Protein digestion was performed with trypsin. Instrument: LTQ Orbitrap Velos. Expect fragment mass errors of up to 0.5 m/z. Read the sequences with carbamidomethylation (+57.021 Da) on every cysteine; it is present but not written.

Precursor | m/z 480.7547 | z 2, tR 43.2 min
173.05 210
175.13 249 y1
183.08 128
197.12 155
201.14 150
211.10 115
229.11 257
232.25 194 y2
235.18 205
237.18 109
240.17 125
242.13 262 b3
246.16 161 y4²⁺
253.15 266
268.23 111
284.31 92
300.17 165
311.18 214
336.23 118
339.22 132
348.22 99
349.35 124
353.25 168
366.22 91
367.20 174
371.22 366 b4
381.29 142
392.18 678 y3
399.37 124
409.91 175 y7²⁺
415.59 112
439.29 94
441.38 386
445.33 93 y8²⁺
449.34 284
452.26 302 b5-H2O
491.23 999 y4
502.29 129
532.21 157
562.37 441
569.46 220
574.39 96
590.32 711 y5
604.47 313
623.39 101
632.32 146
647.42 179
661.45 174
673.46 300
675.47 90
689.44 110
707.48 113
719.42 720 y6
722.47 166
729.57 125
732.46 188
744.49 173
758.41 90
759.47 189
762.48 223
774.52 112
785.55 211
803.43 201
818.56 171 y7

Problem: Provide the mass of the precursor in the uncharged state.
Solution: Applying (m/z − 1.00728) × 2 yields 959.495 Da.

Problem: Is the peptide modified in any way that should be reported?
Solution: Nope.

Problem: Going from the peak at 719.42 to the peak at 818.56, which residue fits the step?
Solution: The interval measures 99.14 and matches valine (V), residue mass 99.07.

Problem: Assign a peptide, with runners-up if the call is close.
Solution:
  AAVEVVCGR | 0.99

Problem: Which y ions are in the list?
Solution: y1, y2, y3, y4, y5, y6, y7 and y8.

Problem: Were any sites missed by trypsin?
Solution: Count: 0.

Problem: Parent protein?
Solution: Voltage-dependent anion-selective channel, putative (CGC20_37120, A0A3S5H503), residues 217 to 225.